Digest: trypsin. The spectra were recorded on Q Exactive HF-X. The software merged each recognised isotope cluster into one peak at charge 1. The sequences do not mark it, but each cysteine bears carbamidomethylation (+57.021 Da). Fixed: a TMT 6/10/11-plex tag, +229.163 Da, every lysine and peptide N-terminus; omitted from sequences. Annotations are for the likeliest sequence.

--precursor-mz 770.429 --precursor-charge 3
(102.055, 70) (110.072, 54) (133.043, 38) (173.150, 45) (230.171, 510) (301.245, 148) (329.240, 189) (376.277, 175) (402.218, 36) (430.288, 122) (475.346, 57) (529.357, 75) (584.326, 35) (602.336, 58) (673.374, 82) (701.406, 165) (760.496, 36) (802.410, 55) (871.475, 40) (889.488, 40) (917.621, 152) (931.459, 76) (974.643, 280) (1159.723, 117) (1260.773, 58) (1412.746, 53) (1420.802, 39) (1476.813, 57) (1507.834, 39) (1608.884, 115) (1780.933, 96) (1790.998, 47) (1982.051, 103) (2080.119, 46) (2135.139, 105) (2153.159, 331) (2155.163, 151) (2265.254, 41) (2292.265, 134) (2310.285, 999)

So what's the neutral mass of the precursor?
That works out to 2308.265 Da: (m/z − 1.00728) × 3.

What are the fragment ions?
376.277 = y1 +K; 917.621 = y4 +PSK; 974.643 = y5 +G; 1159.723 = y7 +GQ; 1260.773 = y8 +T; 1420.802 = y9 +C; 1507.834 = y10 +S; 1608.884 = y11 +T; 1780.933 = y13 +GD; 329.240 = b1 +V; 430.288 = b2 +T; 529.357 = b3 +V; 701.406 = b5 +GD; 889.488 = b7 +TS; 871.475 = b7-H2O; 301.245 = a1; 133.043 = Imm-C(cam); 230.171 = intact tag

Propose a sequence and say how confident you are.
VTVGDTSCTGQGPSKK
ID confidence: firm, 99%

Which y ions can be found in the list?
y1, y4, y5, y7, y8, y9, y10, y11 and y13.

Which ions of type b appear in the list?
b1, b2, b3, b5 and b7.

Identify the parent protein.
RISC-loading complex subunit TARBP2 (TARBP2, Q15633), residues 66 to 81.